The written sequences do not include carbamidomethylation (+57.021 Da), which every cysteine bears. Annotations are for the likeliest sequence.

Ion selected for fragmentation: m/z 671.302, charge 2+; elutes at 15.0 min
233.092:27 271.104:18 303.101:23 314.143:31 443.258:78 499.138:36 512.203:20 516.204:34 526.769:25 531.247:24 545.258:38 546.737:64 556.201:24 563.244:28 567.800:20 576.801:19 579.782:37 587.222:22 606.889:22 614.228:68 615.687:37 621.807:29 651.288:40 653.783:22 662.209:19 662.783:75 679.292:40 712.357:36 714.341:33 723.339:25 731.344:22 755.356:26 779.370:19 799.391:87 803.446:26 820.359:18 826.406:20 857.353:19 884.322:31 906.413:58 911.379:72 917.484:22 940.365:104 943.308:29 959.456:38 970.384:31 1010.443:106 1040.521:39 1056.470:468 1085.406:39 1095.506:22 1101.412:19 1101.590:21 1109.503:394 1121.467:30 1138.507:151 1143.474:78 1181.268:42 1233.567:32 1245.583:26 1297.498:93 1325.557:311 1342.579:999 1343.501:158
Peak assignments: {"y7+": 755.356, "y8+ +A": 826.406, "y10+ +VD": 1040.521, "b4+": 516.204, "b8+": 940.365, "y11-NH3+": 1138.507, "p-NH3++": 662.783}
Putative IDs:
* WDVDAHTDPTGK (0.90)
Modifications: none
Theoretical neutral mass: 1340.5997 Da
Intensity explained: 10%
Bond coverage: 4 of 11
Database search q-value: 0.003
Source protein: Polyketide synthase (PDIGIT_LOCUS13722, A0A9W4USX0)
Location: 415-426
Taxon: Periconia digitata

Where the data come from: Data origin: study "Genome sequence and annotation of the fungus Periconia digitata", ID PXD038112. Sampled organism(s): Periconia digitata. Sample details: strain: Y3 (CNCM I-4278); material: mycelium. Proteins were digested with trypsin. Acquisition instrument: timsTOF Pro.